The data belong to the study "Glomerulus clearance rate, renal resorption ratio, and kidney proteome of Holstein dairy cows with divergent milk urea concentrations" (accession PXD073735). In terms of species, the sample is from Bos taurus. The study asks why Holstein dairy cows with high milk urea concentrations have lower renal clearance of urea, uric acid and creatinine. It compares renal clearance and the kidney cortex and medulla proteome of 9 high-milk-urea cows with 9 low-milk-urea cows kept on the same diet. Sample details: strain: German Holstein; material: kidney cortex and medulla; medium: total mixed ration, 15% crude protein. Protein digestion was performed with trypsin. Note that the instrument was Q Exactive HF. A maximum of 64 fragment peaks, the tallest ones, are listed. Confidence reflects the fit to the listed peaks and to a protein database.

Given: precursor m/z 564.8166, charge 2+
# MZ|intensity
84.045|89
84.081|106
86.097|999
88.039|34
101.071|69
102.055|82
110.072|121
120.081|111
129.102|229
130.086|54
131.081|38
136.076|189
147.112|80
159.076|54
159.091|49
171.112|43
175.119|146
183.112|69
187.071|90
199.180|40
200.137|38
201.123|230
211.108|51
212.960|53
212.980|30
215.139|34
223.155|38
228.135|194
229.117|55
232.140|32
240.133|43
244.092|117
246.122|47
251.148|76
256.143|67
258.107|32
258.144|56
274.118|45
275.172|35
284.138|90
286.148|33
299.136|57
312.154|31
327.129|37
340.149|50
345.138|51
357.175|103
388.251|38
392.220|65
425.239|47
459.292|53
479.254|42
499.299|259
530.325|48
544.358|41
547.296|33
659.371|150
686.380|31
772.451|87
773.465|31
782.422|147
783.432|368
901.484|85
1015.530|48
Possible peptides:
- INELEAALQK: 0.99
Chemical formula: C49H85N13O17
Monoisotopic mass: 1127.6186 Da
Mass error: +0.0 ppm
Explained intensity: 46%
Cleavages seen: 9 of 9
From protein: Hook microtubule tethering protein 1 (HOOK1, E1BAT1)
Residues: 585-594
Organism: Bos taurus
Precursor neutral mass: 1127.619 Da
Order not fixed by the main ion series: none
Labelled peaks: y1+ (147.112) | y2+ (275.172) | y3+ (388.251) | y4+ (459.292) | y5+ (530.325) | y6+ (659.371) | y7+ (772.451) | y8+ (901.484) | y9+ (1015.530) | b2+ (228.135) | b3+ (357.175) | y1-H2O+ (129.102) | y1-NH3+ (130.086) | y2-NH3+ (258.144) | b2-NH3+ (211.108) | b3-NH3+ (340.149) | a2+ (200.137) | imm(E-H2O) (84.045) | imm(K-NH3) (84.081) | imm(L/I) (86.097) | imm(Q) (101.071) | imm(E) (102.055)